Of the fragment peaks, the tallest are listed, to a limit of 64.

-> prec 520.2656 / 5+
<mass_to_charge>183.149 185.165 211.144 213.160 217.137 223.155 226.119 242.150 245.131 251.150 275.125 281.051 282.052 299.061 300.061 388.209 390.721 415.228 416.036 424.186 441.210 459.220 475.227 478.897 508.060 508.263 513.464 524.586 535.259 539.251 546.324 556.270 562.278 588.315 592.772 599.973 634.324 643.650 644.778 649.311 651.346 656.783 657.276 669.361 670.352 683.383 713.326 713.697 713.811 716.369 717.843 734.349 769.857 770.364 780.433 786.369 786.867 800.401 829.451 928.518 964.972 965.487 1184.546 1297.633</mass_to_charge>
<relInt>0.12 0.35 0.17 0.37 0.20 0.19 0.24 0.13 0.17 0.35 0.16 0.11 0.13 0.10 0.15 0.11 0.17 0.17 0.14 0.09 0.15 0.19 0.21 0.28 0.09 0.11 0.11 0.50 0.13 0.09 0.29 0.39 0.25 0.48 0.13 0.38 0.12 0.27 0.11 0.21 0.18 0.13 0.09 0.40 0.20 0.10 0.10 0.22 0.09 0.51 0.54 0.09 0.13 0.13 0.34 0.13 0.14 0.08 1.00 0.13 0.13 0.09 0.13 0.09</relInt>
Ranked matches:
1. (fo)-TSNKPLMIIHHLDEC(cam)PHSQALK | 0.70
2. TSNK(fo)PLMIIHHLDEC(cam)PHSQALK | 0.10
The doubt is over which residue is modified.
Peak assignments, taking the likeliest candidate: 717.843 (y12²⁺), 524.586 (y13³⁺), 669.361 (b6), 556.270 (b5), 599.973 (y15³⁺), 251.150 (IH internal), 780.433 (y7), 546.324 (y5), 478.897 (y12³⁺), 643.650 (y16³⁺), 562.278 (y14³⁺), 713.697 (y18³⁺), 649.311 (y11²⁺), 217.137 (LM-CO internal), 223.155 (IH-CO internal), 459.220 (b4), 651.346 (b6-H2O), 245.131 (LM internal), 211.144 (PL internal), 390.721 (y7²⁺), 275.125 (HH internal), 441.210 (b4-H2O), 786.867 (y13²⁺ isotope), 1184.546 (y10), 592.772 (y10²⁺), 535.259 (y9²⁺), 964.972 (y16²⁺), 786.369 (y13²⁺), 183.149 (PL-CO internal), 388.209 (IHH internal), 683.383 (y6), 539.251 (b5-NH3), 1297.633 (y11), 800.401 (b7)

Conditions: Origin (species): Homo sapiens. Sample details: material: cell line lysate, R-catcher-enriched proteins; treatment: R-catcher pull-down (N-terminal arginylation binder); extract: whole-protein tryptic digest, high-pH RPLC fractionated; fraction: high-pH fraction 10. The sample was digested using trypsin. Fragmentation: HCD; instrument: Q Exactive.